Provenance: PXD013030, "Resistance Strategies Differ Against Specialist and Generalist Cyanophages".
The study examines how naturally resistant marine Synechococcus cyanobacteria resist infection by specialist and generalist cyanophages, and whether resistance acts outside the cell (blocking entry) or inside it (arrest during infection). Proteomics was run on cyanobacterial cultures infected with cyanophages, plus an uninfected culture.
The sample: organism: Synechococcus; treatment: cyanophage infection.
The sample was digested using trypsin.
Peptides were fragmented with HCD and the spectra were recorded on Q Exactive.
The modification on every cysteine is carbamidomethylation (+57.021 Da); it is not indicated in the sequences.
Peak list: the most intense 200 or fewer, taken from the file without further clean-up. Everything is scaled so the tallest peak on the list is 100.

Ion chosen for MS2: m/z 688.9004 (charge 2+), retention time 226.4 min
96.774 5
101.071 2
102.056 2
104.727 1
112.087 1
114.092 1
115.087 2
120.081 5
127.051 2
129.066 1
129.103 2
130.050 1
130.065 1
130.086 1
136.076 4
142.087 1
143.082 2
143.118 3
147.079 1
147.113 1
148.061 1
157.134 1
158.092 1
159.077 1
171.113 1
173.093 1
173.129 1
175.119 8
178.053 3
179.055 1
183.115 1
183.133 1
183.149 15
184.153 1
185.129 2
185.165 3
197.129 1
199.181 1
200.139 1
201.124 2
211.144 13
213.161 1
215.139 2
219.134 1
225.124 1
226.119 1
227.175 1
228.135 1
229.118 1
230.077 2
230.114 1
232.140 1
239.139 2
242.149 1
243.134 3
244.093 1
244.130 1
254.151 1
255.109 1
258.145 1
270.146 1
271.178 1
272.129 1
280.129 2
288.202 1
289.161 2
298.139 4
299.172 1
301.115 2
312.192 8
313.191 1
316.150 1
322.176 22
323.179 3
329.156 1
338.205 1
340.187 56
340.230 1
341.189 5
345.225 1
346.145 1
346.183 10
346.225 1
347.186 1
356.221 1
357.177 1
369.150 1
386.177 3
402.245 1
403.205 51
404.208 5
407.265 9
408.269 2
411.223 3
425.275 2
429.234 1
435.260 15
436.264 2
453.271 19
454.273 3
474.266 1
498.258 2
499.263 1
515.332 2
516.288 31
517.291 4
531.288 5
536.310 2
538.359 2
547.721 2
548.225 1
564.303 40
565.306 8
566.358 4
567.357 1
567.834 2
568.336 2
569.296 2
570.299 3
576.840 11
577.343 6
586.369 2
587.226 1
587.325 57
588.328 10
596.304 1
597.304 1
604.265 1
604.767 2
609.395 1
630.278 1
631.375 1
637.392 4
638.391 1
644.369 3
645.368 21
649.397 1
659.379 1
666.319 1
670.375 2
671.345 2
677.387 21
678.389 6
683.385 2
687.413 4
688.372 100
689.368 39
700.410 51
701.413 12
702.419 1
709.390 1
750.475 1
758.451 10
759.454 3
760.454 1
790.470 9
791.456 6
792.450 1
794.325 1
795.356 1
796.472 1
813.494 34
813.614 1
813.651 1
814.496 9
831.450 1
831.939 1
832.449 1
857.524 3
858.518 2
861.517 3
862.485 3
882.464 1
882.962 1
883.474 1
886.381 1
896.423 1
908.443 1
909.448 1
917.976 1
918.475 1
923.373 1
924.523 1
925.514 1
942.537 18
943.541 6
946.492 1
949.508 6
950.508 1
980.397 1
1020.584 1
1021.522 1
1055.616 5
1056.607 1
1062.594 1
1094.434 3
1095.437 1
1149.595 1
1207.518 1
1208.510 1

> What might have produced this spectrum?
[Gln->pyro-Glu]-QLPLELLALGGNR, 0.99

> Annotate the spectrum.
ion	m/z
y1+	175.12
y2+	289.16
y3+	346.18
y4+	403.21
y5+	516.29
y6+	587.33
y7+	700.41
y8+	813.49
y9+	942.54
y10+	1055.62
y11++	576.84
b2+	225.12
b3+	322.18
b4+	435.26
b5+	564.30
b6+	677.39
b7+	790.47
y1-NH3+	158.09
y3-NH3+	329.16
y4-NH3+	386.18
y6-NH3+	570.30
y7-NH3+	683.39
y8-NH3+	796.47
y9-H2O+	924.52
y9-NH3+	925.51
y11-H2O++	567.83
b6-H2O+	659.38
a2+	197.13
a4+	407.27
a5+	536.31
LG-CO internal	143.12
LA-CO internal	157.13
LG internal	171.11
LP-CO internal	183.15
LA internal	185.13
LL-CO internal	199.18
LP internal	211.14
LE-CO internal	215.14
LL internal	227.18
LGG internal	228.14
ALG internal	242.15
LE internal	243.13
ALGG internal	299.17
LEL-H2O internal	338.21
PLE internal	340.19
LEL internal	356.22
LPLE internal	453.27
PLELL internal	566.36
PLELLA internal	637.39
imm Q	101.07
imm E	102.06
imm R-NH3	112.09
LP-CO internal isotope	184.15
b3+ isotope	323.18
PLE internal isotope	341.19
y3+ isotope	347.19
y4+ isotope	404.21
a4+ isotope	408.27
b4+ isotope	436.26
LPLE internal isotope	454.27
y5+ isotope	517.29
b5+ isotope	565.31
PLELL internal isotope	567.36
y11++ isotope	577.34
y6+ isotope	588.33
PLELLA internal isotope	638.39
b6+ isotope	678.39
y7+ isotope	701.41
y7+ 2nd isotope	702.42
y8+ isotope	814.50
y9+ isotope	943.54